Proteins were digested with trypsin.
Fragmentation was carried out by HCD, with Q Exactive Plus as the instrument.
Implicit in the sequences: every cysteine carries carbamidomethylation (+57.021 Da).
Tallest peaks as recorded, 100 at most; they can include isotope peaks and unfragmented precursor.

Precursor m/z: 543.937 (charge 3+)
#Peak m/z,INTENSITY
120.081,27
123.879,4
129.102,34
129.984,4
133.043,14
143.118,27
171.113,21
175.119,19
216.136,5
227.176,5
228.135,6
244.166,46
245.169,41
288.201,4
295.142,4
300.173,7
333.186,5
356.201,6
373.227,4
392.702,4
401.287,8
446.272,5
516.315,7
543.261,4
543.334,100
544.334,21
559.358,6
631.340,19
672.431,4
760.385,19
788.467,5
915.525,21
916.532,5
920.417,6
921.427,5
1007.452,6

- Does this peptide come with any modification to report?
  None to report.

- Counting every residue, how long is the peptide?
  The peptide has 13 residues.

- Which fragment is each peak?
  y1 +R 175.12, y2 +L 288.20, y3 +L 401.29, y4 +D 516.32, y5 +D 631.34, y6 +E 760.39, y7 +C 920.42, y8 +S 1007.45, b2 +SK 216.14, Imm-F 120.08, Imm-C(cam) 133.04, y7 M+1 921.43

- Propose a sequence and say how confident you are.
  SKFFLSCEDDLLR
Probability correct: 98%